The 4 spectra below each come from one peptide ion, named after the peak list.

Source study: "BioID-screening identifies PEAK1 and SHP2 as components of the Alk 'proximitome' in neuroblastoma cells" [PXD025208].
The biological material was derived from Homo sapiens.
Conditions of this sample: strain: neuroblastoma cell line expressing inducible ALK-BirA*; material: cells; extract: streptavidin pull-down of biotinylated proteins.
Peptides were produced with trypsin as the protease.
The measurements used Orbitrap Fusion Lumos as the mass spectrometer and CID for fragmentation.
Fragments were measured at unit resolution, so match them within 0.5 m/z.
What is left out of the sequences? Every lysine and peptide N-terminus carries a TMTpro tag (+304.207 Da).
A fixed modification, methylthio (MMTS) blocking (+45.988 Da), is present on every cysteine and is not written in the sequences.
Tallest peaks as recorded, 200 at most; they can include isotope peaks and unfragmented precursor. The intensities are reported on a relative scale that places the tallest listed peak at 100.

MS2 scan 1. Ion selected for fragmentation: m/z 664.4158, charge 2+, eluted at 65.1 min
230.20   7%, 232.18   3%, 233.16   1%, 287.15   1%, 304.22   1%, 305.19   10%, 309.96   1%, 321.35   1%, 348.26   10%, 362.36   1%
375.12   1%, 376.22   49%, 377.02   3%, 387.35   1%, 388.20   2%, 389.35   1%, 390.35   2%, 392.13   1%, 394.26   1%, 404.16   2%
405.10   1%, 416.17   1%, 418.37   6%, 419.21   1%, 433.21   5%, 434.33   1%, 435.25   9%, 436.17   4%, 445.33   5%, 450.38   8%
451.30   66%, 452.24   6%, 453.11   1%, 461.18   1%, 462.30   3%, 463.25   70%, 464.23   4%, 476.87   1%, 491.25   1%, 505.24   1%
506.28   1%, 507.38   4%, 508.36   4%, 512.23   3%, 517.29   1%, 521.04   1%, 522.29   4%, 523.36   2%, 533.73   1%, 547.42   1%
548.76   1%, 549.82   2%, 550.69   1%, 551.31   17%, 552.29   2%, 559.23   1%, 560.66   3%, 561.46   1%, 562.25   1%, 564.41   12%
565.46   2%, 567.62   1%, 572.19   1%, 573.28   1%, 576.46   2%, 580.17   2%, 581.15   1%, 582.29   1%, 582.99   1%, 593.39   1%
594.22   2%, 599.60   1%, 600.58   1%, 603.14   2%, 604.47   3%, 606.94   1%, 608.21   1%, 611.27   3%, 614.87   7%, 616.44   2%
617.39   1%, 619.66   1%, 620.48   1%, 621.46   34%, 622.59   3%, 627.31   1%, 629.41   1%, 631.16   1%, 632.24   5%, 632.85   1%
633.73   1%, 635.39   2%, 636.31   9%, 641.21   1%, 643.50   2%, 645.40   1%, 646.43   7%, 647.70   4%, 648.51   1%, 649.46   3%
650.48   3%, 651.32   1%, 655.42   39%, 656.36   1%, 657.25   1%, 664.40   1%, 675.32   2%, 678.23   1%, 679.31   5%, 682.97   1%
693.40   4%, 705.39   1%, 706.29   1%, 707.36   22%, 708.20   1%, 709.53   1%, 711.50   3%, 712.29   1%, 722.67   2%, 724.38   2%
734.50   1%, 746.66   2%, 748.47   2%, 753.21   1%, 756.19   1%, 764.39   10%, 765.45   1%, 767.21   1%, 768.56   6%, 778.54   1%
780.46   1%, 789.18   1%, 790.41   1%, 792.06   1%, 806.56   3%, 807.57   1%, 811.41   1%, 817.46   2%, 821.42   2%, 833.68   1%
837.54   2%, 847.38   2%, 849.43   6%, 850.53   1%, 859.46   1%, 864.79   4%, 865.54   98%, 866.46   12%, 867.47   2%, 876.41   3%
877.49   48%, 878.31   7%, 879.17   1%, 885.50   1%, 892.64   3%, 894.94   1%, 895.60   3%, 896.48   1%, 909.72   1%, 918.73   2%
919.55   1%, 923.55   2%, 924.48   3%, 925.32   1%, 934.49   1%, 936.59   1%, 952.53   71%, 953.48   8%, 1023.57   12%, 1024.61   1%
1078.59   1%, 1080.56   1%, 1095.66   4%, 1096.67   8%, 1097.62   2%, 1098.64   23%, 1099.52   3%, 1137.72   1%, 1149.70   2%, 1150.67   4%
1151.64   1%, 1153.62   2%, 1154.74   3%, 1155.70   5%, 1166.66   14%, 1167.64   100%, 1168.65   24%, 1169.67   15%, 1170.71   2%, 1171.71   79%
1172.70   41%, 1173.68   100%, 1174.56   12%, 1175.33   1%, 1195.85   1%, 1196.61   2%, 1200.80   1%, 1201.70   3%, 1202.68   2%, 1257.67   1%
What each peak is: 451.30 (y1), 564.41 (y2), 621.46 (y3), 768.56 (y4), 865.54 (y5), 952.53 (y6), 376.22 (b1), 463.25 (b2), 707.36 (b4), 764.39 (b5), 877.49 (b6), 604.47 (y3-NH3), 445.33 (b2-H2O), 348.26 (a1), 435.25 (a2), 655.42 (precursor-H2O²⁺), 452.24 (y1 M+1), 464.23 (b2 M+1), 565.46 (y2 M+1), 622.59 (y3 M+1), 708.20 (b4 M+1), 765.45 (b5 M+1), 866.46 (y5 M+1), 878.31 (b6 M+1), 953.48 (y6 M+1)
Assignment: ASPFGIK (confidence 0.99)
PTMs: only the fixed ones
Protein's organism: Homo sapiens

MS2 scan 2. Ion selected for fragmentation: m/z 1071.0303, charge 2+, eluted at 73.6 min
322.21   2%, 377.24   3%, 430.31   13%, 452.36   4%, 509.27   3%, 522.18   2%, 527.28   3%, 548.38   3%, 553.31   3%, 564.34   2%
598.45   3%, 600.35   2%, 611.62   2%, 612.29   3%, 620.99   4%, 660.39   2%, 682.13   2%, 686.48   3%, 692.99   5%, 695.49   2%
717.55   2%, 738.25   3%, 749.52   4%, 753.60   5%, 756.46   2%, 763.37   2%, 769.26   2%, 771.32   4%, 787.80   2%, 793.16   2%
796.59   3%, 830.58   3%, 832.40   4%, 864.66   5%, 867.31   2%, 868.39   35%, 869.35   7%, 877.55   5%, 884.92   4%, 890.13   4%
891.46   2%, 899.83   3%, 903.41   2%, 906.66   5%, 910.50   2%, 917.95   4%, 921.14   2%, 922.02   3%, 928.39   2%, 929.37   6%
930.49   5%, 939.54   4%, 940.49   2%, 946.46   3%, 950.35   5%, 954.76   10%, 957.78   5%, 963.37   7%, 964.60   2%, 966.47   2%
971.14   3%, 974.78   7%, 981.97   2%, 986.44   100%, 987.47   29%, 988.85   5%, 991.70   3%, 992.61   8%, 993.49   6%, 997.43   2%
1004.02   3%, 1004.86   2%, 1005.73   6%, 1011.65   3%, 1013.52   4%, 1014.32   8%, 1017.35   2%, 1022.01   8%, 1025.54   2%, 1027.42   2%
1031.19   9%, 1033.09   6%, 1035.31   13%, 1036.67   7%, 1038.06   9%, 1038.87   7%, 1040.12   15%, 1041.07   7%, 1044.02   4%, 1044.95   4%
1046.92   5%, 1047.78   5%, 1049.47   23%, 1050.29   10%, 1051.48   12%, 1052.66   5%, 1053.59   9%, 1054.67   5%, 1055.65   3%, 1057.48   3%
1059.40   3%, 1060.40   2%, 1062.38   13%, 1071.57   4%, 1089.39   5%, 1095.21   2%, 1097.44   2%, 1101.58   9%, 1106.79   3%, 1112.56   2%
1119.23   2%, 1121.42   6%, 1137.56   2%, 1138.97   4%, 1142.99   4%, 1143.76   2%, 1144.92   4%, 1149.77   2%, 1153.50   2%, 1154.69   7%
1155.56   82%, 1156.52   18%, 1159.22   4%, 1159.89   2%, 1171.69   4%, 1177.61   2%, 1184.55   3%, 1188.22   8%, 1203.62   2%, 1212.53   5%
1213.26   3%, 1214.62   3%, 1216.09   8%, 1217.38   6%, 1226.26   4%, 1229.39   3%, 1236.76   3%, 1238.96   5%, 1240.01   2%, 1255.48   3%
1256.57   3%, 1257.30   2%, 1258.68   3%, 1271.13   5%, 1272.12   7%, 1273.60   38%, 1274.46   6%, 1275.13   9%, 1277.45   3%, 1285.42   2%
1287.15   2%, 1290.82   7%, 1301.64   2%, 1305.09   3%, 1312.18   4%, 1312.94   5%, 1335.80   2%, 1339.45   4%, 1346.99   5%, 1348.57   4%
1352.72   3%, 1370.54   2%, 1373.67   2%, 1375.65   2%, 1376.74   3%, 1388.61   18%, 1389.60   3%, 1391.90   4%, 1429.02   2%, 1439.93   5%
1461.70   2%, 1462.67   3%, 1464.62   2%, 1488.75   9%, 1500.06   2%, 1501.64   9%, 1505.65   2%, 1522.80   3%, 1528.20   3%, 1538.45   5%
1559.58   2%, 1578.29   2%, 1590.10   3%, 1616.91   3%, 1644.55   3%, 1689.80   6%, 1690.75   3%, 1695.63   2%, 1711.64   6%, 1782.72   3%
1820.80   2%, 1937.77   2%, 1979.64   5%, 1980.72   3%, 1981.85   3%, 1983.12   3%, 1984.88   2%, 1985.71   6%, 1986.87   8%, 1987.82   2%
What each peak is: 430.31 (y4), 832.40 (y8), 929.37 (y9), 986.44 (y10), 1101.58 (y11), 1273.60 (y13), 1388.61 (y14), 1501.64 (y15), 1689.80 (y17), 452.36 (b1), 509.27 (b2), 868.39 (b5), 939.54 (b6), 1155.56 (b8), 1212.53 (b9), 1782.72 (b15), 527.28 (y5-H2O), 1256.57 (y13-NH3), 1137.56 (b8-H2O), 612.29 (a3), 869.35 (b5 M+1), 940.49 (b6 M+1), 987.47 (y10 M+1), 1156.52 (b8 M+1), 1274.46 (y13 M+1), 1389.60 (y14 M+1), 1690.75 (y17 M+1)
Assignment: FGMLDATDGPGTEDAALR (confidence 0.99)
PTMs: only the fixed ones
Protein's organism: Homo sapiens

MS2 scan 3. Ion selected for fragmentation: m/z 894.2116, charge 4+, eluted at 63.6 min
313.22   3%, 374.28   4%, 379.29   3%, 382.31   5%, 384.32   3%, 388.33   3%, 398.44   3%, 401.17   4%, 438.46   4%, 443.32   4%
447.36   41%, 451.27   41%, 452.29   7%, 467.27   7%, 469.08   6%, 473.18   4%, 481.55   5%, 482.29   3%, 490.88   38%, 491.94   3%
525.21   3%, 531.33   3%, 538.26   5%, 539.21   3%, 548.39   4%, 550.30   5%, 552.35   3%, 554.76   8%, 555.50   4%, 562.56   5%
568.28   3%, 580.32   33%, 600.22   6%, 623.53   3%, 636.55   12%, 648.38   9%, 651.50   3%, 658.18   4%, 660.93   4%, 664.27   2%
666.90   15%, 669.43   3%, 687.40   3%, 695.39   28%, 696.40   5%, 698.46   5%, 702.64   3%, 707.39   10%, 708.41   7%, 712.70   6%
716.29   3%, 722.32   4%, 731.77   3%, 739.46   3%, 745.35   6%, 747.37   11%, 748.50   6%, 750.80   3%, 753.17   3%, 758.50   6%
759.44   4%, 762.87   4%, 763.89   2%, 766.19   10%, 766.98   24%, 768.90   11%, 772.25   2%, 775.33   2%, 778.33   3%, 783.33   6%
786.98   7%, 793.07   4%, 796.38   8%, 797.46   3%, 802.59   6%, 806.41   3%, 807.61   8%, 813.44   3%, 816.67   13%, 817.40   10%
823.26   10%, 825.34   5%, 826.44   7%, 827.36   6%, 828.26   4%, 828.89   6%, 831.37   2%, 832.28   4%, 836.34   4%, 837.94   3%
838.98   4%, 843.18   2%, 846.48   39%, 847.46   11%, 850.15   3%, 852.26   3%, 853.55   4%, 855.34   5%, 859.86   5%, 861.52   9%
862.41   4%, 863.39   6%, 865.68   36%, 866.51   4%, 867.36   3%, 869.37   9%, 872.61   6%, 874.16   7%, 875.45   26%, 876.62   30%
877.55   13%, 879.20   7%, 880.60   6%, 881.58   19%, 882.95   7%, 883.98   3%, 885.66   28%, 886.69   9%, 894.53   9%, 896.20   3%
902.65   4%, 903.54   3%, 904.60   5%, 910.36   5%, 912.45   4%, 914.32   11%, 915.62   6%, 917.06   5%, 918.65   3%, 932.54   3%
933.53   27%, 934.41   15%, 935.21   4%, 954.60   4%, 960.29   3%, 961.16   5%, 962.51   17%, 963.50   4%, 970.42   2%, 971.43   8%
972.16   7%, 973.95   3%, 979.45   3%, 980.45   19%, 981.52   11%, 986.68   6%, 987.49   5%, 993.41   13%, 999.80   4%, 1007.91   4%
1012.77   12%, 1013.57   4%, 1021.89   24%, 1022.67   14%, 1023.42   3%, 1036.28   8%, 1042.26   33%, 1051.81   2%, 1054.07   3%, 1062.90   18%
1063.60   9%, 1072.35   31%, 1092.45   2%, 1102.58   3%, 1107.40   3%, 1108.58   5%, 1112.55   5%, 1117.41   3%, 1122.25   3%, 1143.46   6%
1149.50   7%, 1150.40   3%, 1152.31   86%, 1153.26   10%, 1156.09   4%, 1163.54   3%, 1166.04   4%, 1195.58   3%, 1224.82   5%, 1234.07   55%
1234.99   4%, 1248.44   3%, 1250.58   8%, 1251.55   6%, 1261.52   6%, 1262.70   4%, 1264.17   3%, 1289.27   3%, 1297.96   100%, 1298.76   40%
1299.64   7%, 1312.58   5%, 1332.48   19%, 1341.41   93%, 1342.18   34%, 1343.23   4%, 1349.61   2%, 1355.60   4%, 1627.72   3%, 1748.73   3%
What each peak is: 451.27 (y1), 580.32 (y2), 695.39 (y3), 796.38 (y4), 447.36 (y5²⁺), 980.45 (y6), 490.88 (y6²⁺), 1108.58 (y7), 636.55 (y8²⁺), 817.40 (y11²⁺), 885.66 (y12²⁺), 993.41 (y15²⁺), 1072.35 (y17²⁺), 648.38 (b3), 747.37 (b4), 846.48 (b5), 933.53 (b6), 666.90 (b10²⁺), 1152.31 (b20²⁺), 1234.07 (b21²⁺), 1297.96 (b22²⁺), 1341.41 (b23²⁺), 875.45 (y5-H2O), 865.68 (b15-H2O²⁺), 962.51 (y6-H2O or b17-H2O²⁺), 1021.89 (b18²⁺ or y16²⁺), 452.29 (y1 M+1), 696.40 (y3 M+1), 748.50 (b4 M+1), 797.46 (y4 M+1), 847.46 (b5 M+1), 934.41 (b6 M+1), 981.52 (y6 M+1)
Assignment: TLEVVSPSQSVTGSAGHTPYYQSPTDEK (confidence 0.99)
PTMs: only the fixed ones
Protein's organism: Homo sapiens

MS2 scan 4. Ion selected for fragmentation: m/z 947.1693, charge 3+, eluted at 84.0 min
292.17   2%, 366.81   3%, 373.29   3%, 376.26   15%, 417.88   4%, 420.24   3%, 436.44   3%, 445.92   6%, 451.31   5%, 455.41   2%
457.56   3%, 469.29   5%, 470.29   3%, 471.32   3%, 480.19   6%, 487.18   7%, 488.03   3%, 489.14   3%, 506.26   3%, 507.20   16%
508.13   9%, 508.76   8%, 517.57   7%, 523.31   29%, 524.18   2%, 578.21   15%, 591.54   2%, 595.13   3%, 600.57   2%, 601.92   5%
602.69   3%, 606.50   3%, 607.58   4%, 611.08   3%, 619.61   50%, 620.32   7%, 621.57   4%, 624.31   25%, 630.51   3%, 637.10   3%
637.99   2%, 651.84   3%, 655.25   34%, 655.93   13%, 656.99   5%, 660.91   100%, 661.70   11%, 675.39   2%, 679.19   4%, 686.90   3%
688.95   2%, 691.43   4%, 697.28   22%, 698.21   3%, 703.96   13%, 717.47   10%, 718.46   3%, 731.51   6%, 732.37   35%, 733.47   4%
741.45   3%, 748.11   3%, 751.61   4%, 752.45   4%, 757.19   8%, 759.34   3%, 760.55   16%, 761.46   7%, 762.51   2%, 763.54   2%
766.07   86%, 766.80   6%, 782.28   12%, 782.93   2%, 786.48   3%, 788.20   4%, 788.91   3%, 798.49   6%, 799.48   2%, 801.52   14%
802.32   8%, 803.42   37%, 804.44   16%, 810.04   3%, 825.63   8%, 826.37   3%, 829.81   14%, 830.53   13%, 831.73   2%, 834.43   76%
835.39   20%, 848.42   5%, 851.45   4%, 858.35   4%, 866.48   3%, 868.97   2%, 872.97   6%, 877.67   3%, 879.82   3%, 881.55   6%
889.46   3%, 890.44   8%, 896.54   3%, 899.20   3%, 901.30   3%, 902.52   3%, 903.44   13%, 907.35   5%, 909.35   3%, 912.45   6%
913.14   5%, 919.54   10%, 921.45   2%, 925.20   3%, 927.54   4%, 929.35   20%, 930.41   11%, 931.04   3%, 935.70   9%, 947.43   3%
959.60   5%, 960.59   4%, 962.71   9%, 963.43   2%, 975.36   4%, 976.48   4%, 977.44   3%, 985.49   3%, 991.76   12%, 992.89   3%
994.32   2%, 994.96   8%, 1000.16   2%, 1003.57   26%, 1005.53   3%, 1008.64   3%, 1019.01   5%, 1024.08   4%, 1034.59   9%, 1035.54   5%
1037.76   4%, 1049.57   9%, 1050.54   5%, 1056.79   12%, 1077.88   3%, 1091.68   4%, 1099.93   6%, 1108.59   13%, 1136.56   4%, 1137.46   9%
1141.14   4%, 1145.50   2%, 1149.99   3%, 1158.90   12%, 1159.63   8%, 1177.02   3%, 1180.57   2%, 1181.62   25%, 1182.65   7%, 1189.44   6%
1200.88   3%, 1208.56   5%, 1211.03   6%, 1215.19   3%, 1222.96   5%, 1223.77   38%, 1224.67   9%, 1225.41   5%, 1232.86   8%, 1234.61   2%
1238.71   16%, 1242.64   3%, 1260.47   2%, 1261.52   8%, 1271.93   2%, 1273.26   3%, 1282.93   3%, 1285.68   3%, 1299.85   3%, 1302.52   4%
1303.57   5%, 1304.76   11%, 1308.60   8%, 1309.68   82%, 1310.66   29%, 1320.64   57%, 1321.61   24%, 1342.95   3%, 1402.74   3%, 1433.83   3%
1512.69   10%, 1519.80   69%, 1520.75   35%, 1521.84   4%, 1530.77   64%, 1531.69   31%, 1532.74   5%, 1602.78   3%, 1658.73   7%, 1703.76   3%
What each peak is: 376.26 (y4), 523.31 (y5), 624.31 (y6), 834.43 (y8), 1049.57 (y10), 1136.56 (y11), 1320.64 (y13), 660.91 (y13²⁺), 717.47 (y14²⁺), 1530.77 (y15), 766.07 (y15²⁺), 801.52 (y16²⁺), 829.81 (y17²⁺), 903.44 (y18²⁺), 732.37 (b4), 803.42 (b5), 890.44 (b6), 1034.59 (b8), 1181.62 (b9), 1238.71 (b10), 1309.68 (b11), 703.96 (b12²⁺), 1519.80 (b13), 760.55 (b13²⁺), 1003.57 (b18²⁺), 1108.59 (b20²⁺), 1232.86 (b22²⁺), 1304.76 (b24²⁺), 1223.77 (b22-H2O²⁺ or y12), 524.18 (y5 M+1), 733.47 (b4 M+1), 804.44 (b5 M+1), 835.39 (y8 M+1), 1035.54 (b8 M+1), 1050.54 (y10 M+1), 1182.65 (b9 M+1), 1310.66 (b11 M+1), 1321.61 (y13 M+1), 1520.75 (b13 M+1), 1531.69 (y15 M+1)
Assignment: NSILASSGFGAPLPSSSQPLTFGSGR (confidence 0.99)
PTMs: only the fixed ones
Protein's organism: Homo sapiens